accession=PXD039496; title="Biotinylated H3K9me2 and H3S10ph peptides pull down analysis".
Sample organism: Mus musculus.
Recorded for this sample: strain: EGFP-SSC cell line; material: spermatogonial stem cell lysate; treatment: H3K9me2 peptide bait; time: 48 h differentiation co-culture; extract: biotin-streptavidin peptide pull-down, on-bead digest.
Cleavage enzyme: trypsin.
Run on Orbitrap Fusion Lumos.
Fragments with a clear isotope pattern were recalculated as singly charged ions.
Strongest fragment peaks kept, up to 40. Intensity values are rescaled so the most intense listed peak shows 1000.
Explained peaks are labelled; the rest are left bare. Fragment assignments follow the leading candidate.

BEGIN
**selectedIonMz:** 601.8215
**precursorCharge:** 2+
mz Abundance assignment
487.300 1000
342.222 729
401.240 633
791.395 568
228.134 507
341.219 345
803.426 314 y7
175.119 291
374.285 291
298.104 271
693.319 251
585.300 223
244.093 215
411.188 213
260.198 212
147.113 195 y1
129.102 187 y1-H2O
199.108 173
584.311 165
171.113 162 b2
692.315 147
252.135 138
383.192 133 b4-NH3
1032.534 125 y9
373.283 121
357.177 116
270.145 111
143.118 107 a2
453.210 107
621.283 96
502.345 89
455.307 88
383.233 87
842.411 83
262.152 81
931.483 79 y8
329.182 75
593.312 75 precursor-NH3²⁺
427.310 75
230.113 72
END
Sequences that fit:
1. VATQDQNLSVK - highly likely
Modified residues: none
Calculated monoisotopic mass: 1201.6303 Da
Share of listed intensity explained: 15%
Cleavages seen: 4 of 10
Organism: Mus musculus
Cleavage: one end was not made by the enzyme
Residues the ladder does not order: V1-A2, D5-V10